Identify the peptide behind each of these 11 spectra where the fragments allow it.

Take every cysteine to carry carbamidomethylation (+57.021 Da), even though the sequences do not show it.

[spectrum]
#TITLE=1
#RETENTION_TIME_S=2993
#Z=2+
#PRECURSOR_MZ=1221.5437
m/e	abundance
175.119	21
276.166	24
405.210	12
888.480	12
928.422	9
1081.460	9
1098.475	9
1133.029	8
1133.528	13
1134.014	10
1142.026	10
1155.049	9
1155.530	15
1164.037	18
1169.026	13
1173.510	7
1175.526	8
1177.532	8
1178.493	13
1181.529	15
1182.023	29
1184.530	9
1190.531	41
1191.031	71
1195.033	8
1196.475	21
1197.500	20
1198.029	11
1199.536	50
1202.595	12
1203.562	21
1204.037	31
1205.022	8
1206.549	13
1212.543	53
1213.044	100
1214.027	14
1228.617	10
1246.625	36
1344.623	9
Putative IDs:
- DAASLESQLQDTQELLQEETR + a calcium ion in place of two protons (+37.947 Da) (site open) 40%
Labelled peaks: 175.119 (y1), 276.166 (y2), 405.210 (y3), 888.480 (y7), 1246.625 (y10), 1164.037 (y20++), 1196.475 (b11), 1228.617 (y10-H2O), 1344.623 (y11-NH3), 1155.530 (y20-NH3++), 1212.543 (p-H2O++), 1213.044 (p-NH3++)

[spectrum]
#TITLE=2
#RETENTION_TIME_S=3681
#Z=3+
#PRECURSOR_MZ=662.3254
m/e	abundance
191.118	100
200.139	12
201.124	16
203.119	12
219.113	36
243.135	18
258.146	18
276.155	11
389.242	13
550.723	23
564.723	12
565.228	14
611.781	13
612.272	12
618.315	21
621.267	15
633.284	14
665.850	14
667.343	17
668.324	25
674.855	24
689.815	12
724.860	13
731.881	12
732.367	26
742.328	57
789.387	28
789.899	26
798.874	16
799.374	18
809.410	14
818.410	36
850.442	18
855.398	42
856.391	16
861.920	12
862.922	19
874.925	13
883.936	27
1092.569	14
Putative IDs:
- AFMTADLPNELIELLEK, carrying a calcium ion in place of two protons (+37.947 Da) at an undetermined site 40%
Labelled peaks: 276.155 (y2), 389.242 (y3), 618.315 (y10++), 674.855 (y11++), 732.367 (y12++), 818.410 (y14++), 883.936 (y15++), 219.113 (b2), 258.146 (y2-H2O), 665.850 (y11-H2O++), 809.410 (y14-H2O++), 874.925 (y15-H2O++), 191.118 (a2), 243.135 (int(IE))

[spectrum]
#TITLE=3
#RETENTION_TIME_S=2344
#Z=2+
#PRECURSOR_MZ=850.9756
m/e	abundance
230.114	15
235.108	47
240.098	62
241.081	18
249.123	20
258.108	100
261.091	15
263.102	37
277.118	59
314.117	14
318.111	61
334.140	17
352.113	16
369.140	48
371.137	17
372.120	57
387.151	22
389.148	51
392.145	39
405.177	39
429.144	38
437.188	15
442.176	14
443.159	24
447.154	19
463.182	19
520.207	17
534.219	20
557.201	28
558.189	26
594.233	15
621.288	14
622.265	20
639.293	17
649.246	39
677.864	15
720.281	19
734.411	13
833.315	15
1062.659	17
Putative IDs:
- QMELHPDKPPILLVA 30%
Labelled peaks: 1062.659 (y10), 389.148 (b3), 639.293 (b5), 371.137 (b3-H2O), 372.120 (b3-NH3), 621.288 (b5-H2O), 622.265 (b5-NH3)

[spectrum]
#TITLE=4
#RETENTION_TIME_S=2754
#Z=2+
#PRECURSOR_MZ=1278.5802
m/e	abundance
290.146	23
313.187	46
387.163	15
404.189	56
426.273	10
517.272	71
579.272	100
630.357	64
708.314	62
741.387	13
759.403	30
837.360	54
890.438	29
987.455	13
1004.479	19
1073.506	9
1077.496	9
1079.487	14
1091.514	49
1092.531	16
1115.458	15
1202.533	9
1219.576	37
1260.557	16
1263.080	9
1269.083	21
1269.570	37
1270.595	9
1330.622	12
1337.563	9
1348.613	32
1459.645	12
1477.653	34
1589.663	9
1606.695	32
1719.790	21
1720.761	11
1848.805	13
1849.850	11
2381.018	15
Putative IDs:
- IAQLEEELEEEQSNMELLNDR + an aluminium ion in place of three protons (+23.958 Da) (site open) 90%
Labelled peaks: 290.146 (y2), 404.189 (y3), 517.272 (y4), 630.357 (y5), 759.403 (y6), 890.438 (y7), 1004.479 (y8), 1091.514 (y9), 1219.576 (y10), 1348.613 (y11), 1477.653 (y12), 1606.695 (y13), 1719.790 (y14), 1848.805 (y15), 313.187 (b3), 426.273 (b4), 579.272 (b5), 708.314 (b6), 837.360 (b7), 1079.487 (b9), 1337.563 (b11), 387.163 (y3-NH3), 741.387 (y6-H2O), 987.455 (y8-NH3), 1073.506 (y9-H2O), 1202.533 (y10-NH3), 1330.622 (y11-H2O), 1459.645 (y12-H2O), 1589.663 (y13-NH3), 1269.570 (p-H2O++)

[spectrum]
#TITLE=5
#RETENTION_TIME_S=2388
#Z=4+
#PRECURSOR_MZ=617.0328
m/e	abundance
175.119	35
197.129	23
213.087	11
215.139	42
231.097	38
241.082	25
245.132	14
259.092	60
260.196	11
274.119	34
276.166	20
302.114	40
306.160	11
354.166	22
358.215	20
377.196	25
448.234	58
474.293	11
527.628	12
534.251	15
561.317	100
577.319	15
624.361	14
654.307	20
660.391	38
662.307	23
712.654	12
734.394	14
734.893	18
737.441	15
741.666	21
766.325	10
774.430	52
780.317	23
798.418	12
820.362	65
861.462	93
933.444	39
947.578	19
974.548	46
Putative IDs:
- ELSSTEAQLHDAQELLQEETR with a calcium ion in place of two protons (+37.947 Da); the site is not settled 40%
Labelled peaks: 175.119 (y1), 276.166 (y2), 534.251 (y4), 662.307 (y5), 712.654 (y18+++), 741.666 (y19+++), 780.317 (b14-H2O++), 215.139 (a2)

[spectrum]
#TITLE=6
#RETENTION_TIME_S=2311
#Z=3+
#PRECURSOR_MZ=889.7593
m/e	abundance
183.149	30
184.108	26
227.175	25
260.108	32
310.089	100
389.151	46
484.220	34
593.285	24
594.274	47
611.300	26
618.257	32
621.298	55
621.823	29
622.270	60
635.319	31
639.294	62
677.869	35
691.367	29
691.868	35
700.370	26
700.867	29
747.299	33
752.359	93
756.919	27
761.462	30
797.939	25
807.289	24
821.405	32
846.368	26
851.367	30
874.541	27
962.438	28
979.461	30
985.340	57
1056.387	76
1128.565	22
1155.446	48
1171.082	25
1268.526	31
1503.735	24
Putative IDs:
- QMELHPDKPPILLVAGKDDMEMC 90%
Labelled peaks: 310.089 (y2), 985.340 (y8), 1056.387 (y9), 1155.446 (y10), 1268.526 (y11), 260.108 (b2), 389.151 (b3), 639.294 (b5), 851.367 (b7), 979.461 (b8), 700.370 (b12++), 756.919 (b13++), 484.220 (b4-H2O), 622.270 (b5-NH3), 962.438 (b8-NH3), 635.319 (b11-NH3++), 691.367 (b12-H2O++), 691.868 (b12-NH3++), 797.939 (b14-NH3++), 1171.082 (b21-NH3++), 611.300 (a5), 227.175 (int(IL)), 700.867 (b12++ M+1)

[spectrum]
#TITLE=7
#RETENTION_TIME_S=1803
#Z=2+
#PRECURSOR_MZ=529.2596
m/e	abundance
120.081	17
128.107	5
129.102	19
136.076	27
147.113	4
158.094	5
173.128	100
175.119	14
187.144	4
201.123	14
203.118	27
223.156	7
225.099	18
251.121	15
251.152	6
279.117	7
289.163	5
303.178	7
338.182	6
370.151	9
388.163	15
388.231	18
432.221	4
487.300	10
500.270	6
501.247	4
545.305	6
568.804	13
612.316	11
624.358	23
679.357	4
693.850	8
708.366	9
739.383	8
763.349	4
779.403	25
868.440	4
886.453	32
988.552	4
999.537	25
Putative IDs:
- FMAYIEQR 99%
Labelled peaks: 175.119 (y1), 303.178 (y2), 432.221 (y3), 545.305 (y4), 708.366 (y5), 779.403 (y6), 279.117 (b2), 158.094 (y1-NH3), 251.121 (a2), 120.081 (Imm-F), 136.076 (Imm-Y)

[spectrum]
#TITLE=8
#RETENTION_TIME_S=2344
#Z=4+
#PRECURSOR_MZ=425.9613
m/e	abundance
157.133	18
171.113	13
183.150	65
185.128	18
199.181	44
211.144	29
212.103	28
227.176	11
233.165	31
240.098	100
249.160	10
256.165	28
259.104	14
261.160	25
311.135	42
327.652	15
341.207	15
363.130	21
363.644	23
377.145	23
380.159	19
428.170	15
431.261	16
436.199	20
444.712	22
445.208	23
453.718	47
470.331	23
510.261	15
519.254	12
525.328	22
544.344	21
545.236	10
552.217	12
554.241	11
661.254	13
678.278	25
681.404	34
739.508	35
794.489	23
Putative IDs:
- FLSNGYIPIPGQQDK plus an aluminium ion in place of three protons (+23.958 Da), site not determined 40%
Labelled peaks: 453.718 (y8++), 510.261 (y9++), 261.160 (b2), 519.254 (b5), 678.278 (y6-H2O), 444.712 (y8-H2O++), 445.208 (b4-NH3), 233.165 (a2), 259.104 (int(SNG))

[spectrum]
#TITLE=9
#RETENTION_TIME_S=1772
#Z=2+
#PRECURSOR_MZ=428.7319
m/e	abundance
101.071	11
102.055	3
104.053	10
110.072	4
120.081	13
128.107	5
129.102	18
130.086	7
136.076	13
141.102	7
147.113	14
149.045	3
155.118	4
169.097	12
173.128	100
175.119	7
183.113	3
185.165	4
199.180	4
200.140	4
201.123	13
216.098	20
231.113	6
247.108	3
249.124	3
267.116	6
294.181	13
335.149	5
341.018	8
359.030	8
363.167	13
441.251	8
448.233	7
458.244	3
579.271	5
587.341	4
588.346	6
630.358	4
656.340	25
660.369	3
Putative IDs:
- TVTNFFK 95%
Labelled peaks: 147.113 (y1), 294.181 (y2), 441.251 (y3), 656.340 (y5), 201.123 (b2), 129.102 (y1-H2O), 130.086 (y1-NH3), 183.113 (b2-H2O), 173.128 (a2), 216.098 (int(TN)), 363.167 (int(TNF)), 120.081 (Imm-F)

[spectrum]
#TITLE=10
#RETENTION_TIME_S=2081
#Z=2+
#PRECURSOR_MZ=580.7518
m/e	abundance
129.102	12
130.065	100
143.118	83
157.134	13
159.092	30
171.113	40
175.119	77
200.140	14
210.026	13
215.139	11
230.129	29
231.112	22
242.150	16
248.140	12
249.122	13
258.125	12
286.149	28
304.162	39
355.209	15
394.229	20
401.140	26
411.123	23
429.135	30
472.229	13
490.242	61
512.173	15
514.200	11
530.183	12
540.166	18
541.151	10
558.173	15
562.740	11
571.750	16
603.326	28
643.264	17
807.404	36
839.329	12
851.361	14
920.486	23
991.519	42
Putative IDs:
- QFEEIWER with an aluminium ion in place of three protons (+23.958 Da); the site is not settled 90%
Labelled peaks: 175.119 (y1), 304.162 (y2), 490.242 (y3), 603.326 (y4), 429.135 (b3), 558.173 (b4), 286.149 (y2-H2O), 472.229 (y3-H2O), 258.125 (b2-H2O), 411.123 (b3-H2O), 540.166 (b4-H2O), 541.151 (b4-NH3), 839.329 (b6-H2O), 248.140 (a2), 401.140 (a3), 530.183 (a4), 571.750 (p-H2O++), 159.092 (Imm-W)

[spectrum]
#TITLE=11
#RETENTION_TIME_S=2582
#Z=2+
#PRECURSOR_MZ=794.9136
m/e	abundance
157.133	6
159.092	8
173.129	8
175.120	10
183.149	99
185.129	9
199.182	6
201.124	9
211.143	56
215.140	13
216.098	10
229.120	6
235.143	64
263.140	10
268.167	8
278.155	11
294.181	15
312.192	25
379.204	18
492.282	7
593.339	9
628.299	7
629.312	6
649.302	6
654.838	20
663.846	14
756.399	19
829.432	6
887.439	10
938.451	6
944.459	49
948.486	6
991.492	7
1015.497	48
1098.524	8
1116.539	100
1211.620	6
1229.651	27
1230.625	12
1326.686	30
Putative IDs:
- YVPLTAGMYTLTMK 99%
Labelled peaks: 278.155 (y2), 379.204 (y3), 492.282 (y4), 593.339 (y5), 756.399 (y6), 887.439 (y7), 944.459 (y8), 1015.497 (y9), 1116.539 (y10), 1229.651 (y11), 1326.686 (y12), 663.846 (y12++), 263.140 (b2), 1098.524 (y10-H2O), 1211.620 (y11-H2O), 654.838 (y12-H2O++), 235.143 (a2), 183.149 (int(PL-CO)), 211.143 (int(PL)), 215.140 (int(LT)), 294.181 (int(PLT-H2O)), 312.192 (int(PLT))

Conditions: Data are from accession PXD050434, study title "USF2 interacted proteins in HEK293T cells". The sample was obtained from Homo sapiens. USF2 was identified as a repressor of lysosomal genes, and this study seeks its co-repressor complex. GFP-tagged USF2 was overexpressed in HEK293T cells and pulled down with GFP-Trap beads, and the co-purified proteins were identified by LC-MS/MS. The sample: strain: HEK293T; material: cells; genotype: overexpression of GFP-USF2; treatment: GFP-Trap pull-down (bait GFP-USF2); extract: GFP-Trap eluate. The sample was digested using trypsin. Instrument = Orbitrap Exploris 240; fragmentation = HCD.